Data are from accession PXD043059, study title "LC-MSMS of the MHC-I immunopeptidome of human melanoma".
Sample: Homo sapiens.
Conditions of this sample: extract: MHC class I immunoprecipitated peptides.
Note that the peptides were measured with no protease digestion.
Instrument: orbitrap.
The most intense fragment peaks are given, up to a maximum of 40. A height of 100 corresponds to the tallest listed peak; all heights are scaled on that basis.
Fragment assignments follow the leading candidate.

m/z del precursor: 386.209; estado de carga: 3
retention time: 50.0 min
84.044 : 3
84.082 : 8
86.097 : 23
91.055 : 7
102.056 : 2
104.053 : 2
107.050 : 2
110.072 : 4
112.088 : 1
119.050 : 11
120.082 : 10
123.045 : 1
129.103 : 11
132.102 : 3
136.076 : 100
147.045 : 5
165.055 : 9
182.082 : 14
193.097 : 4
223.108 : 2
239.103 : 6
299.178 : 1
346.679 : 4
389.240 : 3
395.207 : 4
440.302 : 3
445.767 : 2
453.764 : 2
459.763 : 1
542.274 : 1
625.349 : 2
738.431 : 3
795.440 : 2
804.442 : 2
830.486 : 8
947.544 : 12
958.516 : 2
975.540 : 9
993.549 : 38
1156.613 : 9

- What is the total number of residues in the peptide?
  It contains 9 residues.

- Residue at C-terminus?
  Tyrosine, written Y.

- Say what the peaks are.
  136.076: Y immonium
993.549: y8+
86.097: L/I immonium
182.082: y1+
947.544: a8+
1156.613: parent+
975.540: b8+
239.103: y2+
346.679: b5++
440.302: int RILG
84.044: E-H2O immonium
389.240: y6++
102.056: E immonium
453.764: y7++
223.108: a2+
958.516: b8-NH3+
459.763: b7++
112.088: R-NH3 immonium

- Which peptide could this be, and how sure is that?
  YSERRILGY, probability 99%

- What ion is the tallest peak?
  You are looking at Y immonium at m/z 136.076, which corresponds to the immonium ion of tyrosine.

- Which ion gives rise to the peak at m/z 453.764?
  Identity of m/z 453.764: y7++ - the last 7 residues (ERRILGY), charge 2+.

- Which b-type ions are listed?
  b5, b7 and b8.

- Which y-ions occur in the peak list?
  y1, y2, y6, y7 and y8.